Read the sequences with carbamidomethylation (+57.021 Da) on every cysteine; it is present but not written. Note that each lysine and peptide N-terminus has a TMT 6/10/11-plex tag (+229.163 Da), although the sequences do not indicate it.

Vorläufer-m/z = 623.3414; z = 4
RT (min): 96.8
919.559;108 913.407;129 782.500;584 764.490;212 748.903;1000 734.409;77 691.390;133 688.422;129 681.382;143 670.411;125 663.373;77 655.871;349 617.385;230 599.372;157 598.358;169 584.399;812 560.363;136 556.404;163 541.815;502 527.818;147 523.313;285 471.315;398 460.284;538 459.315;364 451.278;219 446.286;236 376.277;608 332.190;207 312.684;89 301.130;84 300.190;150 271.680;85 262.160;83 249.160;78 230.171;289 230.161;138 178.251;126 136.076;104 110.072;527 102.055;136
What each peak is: {"immonium E": 102.055, "immonium H": 110.072, "immonium Y": 136.076, "y2-CH4SO++": 230.161, "tag ion": 230.171, "y2++": 262.160, "int HY": 301.130, "y3++": 312.684, "y4-H2O++": 332.190, "y1": 376.277, "b7-H2O++": 451.278, "y2-CH4SO": 459.315, "b7++": 460.284, "b3": 471.315, "y2": 523.313, "b8++": 541.815, "a4": 556.404, "y3-CH4SO": 560.363, "b4": 584.399, "b9++": 598.358, "y4-CH4SO": 617.385, "b10++": 655.871, "y4-H2O": 663.373, "y4": 681.382, "y5-CH4SO": 688.422, "b11++": 691.390, "y5-H2O": 734.409, "b12++": 748.903, "b6-H2O": 764.490, "b6": 782.500, "b7": 919.559}
Matches:
1) ALGIPTHYIDADLEAGTM(ox)K (99%)
PTMs: oxidation on M18
Formula: C105[13C]8H182N24[15N]2O34S
Intensity explained: 88%
Backbone bonds with an ion: 13 of 18
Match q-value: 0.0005
Protein match: phosphoribosylaminoimidazolesuccinocarboxamide synthase (Dhaf_0799, B8FWX6)
Protein positions: 66-84
Taxon: Desulfitobacterium hafniense
Specificity: one end was not made by the enzyme

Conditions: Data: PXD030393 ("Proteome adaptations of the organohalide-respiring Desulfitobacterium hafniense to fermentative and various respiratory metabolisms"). The analysed material came from Desulfitobacterium hafniense DCB-2. The sample: strain: DCB-2; material: cells; extract: OFF-Gel peptide fraction; fraction: 03. The digestion used trypsin. Peptides were fragmented with HCD and the spectra were recorded on Orbitrap Fusion Lumos.